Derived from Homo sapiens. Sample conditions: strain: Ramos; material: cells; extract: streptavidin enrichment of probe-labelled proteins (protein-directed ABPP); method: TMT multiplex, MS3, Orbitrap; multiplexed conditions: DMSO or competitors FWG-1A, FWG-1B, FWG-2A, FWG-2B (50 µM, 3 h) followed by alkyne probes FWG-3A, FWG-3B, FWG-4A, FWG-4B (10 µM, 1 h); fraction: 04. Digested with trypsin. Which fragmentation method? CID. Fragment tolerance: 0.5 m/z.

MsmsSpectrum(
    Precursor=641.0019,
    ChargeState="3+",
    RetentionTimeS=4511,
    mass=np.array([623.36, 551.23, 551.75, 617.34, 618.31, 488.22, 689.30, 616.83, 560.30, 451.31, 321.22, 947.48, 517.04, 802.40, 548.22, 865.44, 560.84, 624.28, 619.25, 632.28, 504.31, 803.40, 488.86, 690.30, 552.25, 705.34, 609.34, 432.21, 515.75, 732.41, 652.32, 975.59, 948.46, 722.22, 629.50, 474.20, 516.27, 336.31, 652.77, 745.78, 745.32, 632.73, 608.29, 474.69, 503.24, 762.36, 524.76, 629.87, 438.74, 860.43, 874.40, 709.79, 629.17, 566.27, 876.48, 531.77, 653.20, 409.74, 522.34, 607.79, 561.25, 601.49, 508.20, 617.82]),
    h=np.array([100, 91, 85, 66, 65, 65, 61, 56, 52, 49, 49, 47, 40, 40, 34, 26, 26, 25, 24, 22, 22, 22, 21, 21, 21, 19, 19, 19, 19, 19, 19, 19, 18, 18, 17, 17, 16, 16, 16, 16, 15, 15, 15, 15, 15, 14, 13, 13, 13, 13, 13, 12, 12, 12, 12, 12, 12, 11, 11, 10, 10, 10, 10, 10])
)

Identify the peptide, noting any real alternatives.
[TMTpro]-QASNLETAIADAEQR
Confidence in the match: almost certain
Other possibilities: none in contention

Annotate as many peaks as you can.
y3	432.21
y9 2+	488.22
y4	503.24
b2	504.31
b7 2+	524.76
b8 2+	560.30
b9 2+	617.34
y5	618.31
y5 isotope	619.25
b10 2+	652.32
y6	689.30
y6 isotope	690.30
b4	705.34
b11 2+ or y13 2+	709.79
b12 2+ or y14 2+	745.32
y7	802.40
y7 isotope	803.40
b6	947.48
b6 isotope	948.46

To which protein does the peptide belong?
Keratin, type II cytoskeletal 71 (KRT71, Q3SY84), residues 368 to 382.